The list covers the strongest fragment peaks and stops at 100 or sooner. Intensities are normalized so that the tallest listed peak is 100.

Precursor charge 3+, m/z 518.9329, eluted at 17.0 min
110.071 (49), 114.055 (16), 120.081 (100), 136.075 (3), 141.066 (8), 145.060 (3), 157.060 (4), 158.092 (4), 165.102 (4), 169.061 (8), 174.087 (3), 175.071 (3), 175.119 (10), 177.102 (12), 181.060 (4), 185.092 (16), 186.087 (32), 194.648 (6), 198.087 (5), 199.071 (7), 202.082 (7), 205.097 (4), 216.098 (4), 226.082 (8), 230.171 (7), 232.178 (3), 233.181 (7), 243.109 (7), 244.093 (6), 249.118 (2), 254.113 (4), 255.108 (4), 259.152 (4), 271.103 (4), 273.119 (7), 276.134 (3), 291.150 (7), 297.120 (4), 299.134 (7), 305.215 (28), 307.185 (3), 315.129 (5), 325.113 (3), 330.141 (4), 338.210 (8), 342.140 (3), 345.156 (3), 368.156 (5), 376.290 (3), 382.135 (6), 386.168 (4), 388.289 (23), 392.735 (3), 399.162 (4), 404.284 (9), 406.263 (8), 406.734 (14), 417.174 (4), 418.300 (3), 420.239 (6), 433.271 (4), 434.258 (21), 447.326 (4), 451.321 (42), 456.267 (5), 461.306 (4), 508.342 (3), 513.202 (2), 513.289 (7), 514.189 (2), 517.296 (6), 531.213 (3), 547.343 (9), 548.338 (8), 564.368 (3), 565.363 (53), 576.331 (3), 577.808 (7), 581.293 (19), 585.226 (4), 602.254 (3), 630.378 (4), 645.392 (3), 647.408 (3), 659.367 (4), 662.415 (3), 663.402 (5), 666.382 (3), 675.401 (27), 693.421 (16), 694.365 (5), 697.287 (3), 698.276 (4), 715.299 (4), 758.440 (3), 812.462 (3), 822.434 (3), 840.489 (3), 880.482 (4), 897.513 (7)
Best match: [+42.0106]-AANSSGQGFQNK[+304.2071]
P(correct): 0.99
Modifications: acetylation on the N-terminus and a TMTpro tag on K12
Chemical formula: C59[13C]7H104N18[15N]2O23
Intensity explained: 40%
Bonds covered: 10 of 11
Taxon: Homo sapiens
Stretches of unproven order: S5-G6
Fragment assignments: 120.081 (imm. F), 565.363 (y2), 451.321 (y1), 305.215 (intact tag), 693.421 (y3), 114.055 (b1), 185.092 (b2), 548.338 (y2-NH3), 513.289 (y6²⁺), 243.109 (int. GQG), 299.134 (b3), 273.119 (int. ANS), 897.513 (y5), 368.156 (b4-H2O), 715.299 (b8), 255.108 (int. ANS-H2O), 386.168 (b4), 330.141 (int. SGQG), 880.482 (y5-NH3), 698.276 (b8-NH3), 840.489 (y4), 697.287 (b8-H2O)

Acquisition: The biological source of the sample is Homo sapiens. Experimental condition: material: cells. Digested with trypsin. The fragmentation method was HCD.